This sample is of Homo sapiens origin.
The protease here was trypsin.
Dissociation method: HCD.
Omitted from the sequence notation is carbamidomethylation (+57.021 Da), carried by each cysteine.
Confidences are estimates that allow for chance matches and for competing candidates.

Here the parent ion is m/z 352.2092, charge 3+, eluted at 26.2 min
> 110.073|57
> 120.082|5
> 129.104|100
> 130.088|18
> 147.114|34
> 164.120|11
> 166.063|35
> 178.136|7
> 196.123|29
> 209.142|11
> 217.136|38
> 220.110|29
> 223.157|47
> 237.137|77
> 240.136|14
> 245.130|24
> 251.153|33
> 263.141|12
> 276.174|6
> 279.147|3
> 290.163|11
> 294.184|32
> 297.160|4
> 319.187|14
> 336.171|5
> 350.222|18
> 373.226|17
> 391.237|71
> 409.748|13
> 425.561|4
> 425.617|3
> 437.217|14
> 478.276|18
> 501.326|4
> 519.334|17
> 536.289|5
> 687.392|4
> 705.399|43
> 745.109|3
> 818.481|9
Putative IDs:
* VHIGEKPFK, 80%
* VHLGEKPFK, 20%
Fragment annotation for the leading candidate:
* 110.073 = H immonium
* 120.082 = F immonium
* 129.104 = y1-H2O
* 130.088 = y1-NH3
* 147.114 = y1
* 196.123 = y3²⁺
* 209.142 = a2
* 217.136 = internal-PF-CO
* 223.157 = internal-HI-CO
* 237.137 = b2
* 245.130 = internal-PF
* 251.153 = internal-HI
* 276.174 = y2-H2O
* 294.184 = y2
* 319.187 = y8³⁺
* 350.222 = b3
* 373.226 = y3-H2O
* 391.237 = y3
* 409.748 = y7²⁺
* 437.217 = internal-HIGE
* 478.276 = y8²⁺
* 501.326 = y4-H2O
* 519.334 = y4
* 536.289 = b5
* 687.392 = y6-H2O
* 705.399 = y6
* 818.481 = y7